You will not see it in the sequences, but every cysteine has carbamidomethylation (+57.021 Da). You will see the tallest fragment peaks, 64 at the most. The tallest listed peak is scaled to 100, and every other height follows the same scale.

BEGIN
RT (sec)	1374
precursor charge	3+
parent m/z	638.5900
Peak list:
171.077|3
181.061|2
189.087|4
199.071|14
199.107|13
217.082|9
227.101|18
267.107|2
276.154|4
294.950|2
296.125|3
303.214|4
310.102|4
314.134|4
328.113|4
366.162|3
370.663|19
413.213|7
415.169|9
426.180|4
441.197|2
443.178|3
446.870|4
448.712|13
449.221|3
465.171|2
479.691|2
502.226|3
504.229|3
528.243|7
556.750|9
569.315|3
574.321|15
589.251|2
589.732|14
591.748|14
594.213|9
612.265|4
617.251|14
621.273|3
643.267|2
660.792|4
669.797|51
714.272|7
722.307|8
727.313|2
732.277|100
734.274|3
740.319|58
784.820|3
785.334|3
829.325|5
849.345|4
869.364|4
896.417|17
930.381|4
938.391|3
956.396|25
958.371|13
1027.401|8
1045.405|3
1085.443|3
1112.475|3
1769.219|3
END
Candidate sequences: {"RESEDDPESEPDDHEK": "99%"}
Modifications: none | Formula: C75H112N22O37 | Monoisotopic mass: 1912.7559 Da | Mass error: -4.0 ppm | Explained intensity: 69% | Cleavages seen: 11 of 15 | From protein: Intron Large complex component GCFC2 (GCFC2, P16383) | Protein's organism: Homo sapiens
Peaks accounted for:
- y2, 276.15
- y3, 413.21
- y4, 528.24
- y5, 643.27
- y6, 740.32
- y6(2+), 370.66
- y7, 869.36
- y8, 956.40
- y9, 1085.44
- y10(2+), 591.75
- b4, 502.23
- b5, 617.25
- b6, 732.28
- b7, 829.33
- b7(2+), 415.17
- b8, 958.37
- b8(2+), 479.69
- b9, 1045.41
- y6-18, 722.31
- y7-18(2+), 426.18
- y8-18, 938.39
- b6-18, 714.27
- b9-18, 1027.40
- a8, 930.38
- int ES-28, 189.09
- int ES-18, 199.07
- int PE-28, 199.11
- int ES, 217.08
- int PE, 227.10
- int HE, 267.11
- int PES-18, 296.13
- int PES, 314.13
- int DDP, 328.11
- int PESE, 443.18
- int PDDH, 465.17
- int PDDHE, 594.21

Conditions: Origin (species): Homo sapiens. Proteins were subjected to digestion with trypsin. Fragmented using HCD.